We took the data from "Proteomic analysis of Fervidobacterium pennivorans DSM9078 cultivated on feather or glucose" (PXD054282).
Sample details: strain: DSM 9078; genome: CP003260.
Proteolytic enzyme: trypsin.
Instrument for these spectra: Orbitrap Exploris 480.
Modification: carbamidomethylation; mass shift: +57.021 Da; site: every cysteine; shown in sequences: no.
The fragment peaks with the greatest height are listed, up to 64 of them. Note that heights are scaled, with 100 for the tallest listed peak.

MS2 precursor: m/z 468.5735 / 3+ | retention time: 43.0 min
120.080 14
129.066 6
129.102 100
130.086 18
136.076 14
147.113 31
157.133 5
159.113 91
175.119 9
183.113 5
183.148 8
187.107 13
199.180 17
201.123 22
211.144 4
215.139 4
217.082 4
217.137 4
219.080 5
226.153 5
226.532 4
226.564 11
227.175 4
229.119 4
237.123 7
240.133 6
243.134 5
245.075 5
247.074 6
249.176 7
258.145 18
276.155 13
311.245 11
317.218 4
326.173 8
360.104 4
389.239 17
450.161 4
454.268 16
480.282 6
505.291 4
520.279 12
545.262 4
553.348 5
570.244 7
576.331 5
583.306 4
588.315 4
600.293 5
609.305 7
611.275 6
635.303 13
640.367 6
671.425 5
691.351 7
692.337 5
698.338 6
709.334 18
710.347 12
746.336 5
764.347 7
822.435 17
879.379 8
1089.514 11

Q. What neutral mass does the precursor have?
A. First m/z − 1.00728, then × 3: 1402.699 Da.

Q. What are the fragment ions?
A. 129.102 [y1-H2O]; 130.086 [y1-NH3]; 147.113 [y1]; 159.113 [a2]; 187.107 [b2]; 258.145 [y2-H2O]; 276.155 [y2]; 326.173 [PLD internal]; 360.104 [DED internal]; 389.239 [y3]; 454.268 [KPLD internal]; 520.279 [y4]; 545.262 [y9++]; 570.244 [PLDED internal]; 609.305 [y10++]; 635.303 [y5]; 640.367 [b6]; 746.336 [y6-H2O]; 764.347 [y6]; 879.379 [y7]; 1089.514 [y9]

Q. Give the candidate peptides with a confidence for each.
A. SVKPLDEDMLEK
Assignment confidence: 99%

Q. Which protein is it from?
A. 1-deoxy-D-xylulose-5-phosphate synthase (dxs, H9U9M2), residues 535 to 546.

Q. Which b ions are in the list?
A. b2 and b6.

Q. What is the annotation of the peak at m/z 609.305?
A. The m/z 609.305 peak is y10++, meaning the last 10 residues (KPLDEDMLEK), charge 2+.